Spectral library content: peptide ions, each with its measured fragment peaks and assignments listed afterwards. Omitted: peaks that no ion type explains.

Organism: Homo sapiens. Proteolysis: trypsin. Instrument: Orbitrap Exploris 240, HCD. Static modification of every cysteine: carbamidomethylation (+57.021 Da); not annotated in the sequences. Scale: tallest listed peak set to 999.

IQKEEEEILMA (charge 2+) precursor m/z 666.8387
```text
(221.096 999) (y(2)),
(225.124 99) (b(2)-NH3),
(242.150 260) (b(2)),
(334.178 125) (y(3)),
(372.179 97) (int(EEI)),
(443.711 230) (b(7)++),
(499.288 134) (b(4)),
(500.253 254) (b(8)++),
(740.344 143) (b(6)-NH3),
(757.370 122) (b(6)),
(868.402 218) (b(7)-H2O),
(886.415 863) (b(7)),
(971.511 142) (a(8)),
(981.487 193) (b(8)-H2O),
(999.499 909) (b(8)),
(1112.577 233) (b(9))
```
Conf.: 0.99

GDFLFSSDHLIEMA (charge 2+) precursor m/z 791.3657
```text
(221.095 446) (y(2)),
(320.124 999) (b(3)),
(332.127 109) (y(3)-H2O),
(427.156 129) (int(SSDH)),
(453.212 121) (int(SDHL)),
(782.370 456) (parent-H2O++),
(1002.450 217) (y(9)),
(1006.436 337) (b(9)),
(1091.512 209) (a(10)),
(1119.516 446) (b(10)),
(1149.522 199) (y(10)),
(1232.604 306) (b(11)),
(1361.646 453) (b(12))
```
Conf.: 0.98

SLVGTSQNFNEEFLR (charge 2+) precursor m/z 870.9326
```text
(173.129 999) (a(2)),
(175.119 347) (y(1)),
(201.124 953) (b(2)),
(216.098 116) (int(SQ)),
(240.134 96) (int(VGT-H2O)),
(258.147 130) (int(VGT)),
(282.182 95) (b(3)-H2O),
(288.202 96) (y(2)),
(300.191 132) (b(3)),
(435.273 141) (y(3)),
(564.316 158) (y(4)),
(693.352 128) (y(5)),
(807.402 354) (y(6)),
(954.473 287) (y(7)),
(1068.514 536) (y(8)),
(1179.546 133) (y(9)-NH3),
(1196.571 200) (y(9)),
(1197.574 223) (y(9) isotope),
(1266.581 85) (y(10)-NH3),
(1283.601 574) (y(10)),
(1384.636 230) (y(11)),
(1424.656 166) (y(12)-NH3),
(1441.675 727) (y(12)),
(1540.747 157) (y(13))
```
Conf.: 0.99